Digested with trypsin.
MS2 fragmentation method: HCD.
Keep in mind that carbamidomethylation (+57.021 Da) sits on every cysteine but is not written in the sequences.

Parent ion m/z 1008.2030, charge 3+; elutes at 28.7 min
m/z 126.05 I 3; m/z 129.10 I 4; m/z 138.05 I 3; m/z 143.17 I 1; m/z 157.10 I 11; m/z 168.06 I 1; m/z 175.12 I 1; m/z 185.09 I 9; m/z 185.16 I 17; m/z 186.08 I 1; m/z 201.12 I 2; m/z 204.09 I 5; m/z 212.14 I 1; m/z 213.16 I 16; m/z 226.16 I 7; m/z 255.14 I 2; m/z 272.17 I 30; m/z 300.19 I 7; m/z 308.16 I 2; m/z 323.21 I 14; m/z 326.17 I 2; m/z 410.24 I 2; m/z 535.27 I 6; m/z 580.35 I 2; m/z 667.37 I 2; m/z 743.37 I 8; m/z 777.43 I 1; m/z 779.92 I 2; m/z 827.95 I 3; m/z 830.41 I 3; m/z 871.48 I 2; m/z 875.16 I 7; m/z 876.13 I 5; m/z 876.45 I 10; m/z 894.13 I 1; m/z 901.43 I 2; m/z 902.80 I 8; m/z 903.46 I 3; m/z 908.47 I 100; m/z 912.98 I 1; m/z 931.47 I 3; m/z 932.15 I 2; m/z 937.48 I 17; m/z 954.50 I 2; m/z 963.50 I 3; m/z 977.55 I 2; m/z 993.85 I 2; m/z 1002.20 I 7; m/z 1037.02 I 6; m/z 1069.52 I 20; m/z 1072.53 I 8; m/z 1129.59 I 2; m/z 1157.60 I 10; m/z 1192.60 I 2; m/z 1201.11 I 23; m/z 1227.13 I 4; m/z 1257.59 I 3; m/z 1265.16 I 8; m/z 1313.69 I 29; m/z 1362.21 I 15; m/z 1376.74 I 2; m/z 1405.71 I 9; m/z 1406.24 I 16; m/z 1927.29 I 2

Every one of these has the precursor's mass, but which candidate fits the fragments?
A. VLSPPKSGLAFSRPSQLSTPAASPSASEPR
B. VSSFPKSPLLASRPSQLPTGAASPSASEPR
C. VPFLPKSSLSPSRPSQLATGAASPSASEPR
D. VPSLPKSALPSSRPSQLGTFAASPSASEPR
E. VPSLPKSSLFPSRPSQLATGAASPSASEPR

A: VLSPPKSGLAFSRPSQLSTPAASPSASEPR.

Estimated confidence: 99%
Fragment assignments:
908.47 → y27^3
272.17 → y2
1313.69 → y26^2
1201.11 → y24^2
1069.52 → y11
185.16 → a2
937.48 → y28^3
213.16 → b2
1362.21 → y27^2
323.21 → int. PPK
157.10 → int. SP-CO
1157.60 → y23^2
185.09 → int. SP
1405.71 → y28^2
743.37 → y7
1072.53 → y21^2
1265.16 → y25^2
226.16 → int. PK
300.19 → b3
1002.20 → prec-H2O^3
1037.02 → y20^2
535.27 → y11^2
830.41 → y8
963.50 → y19^2
1257.59 → y13
1192.60 → y24-NH3^2
977.55 → b19^2
901.43 → y9
410.24 → int. SPPK
255.14 → y2-NH3
580.35 → int. PPKSGL
201.12 → int. LS
175.12 → y1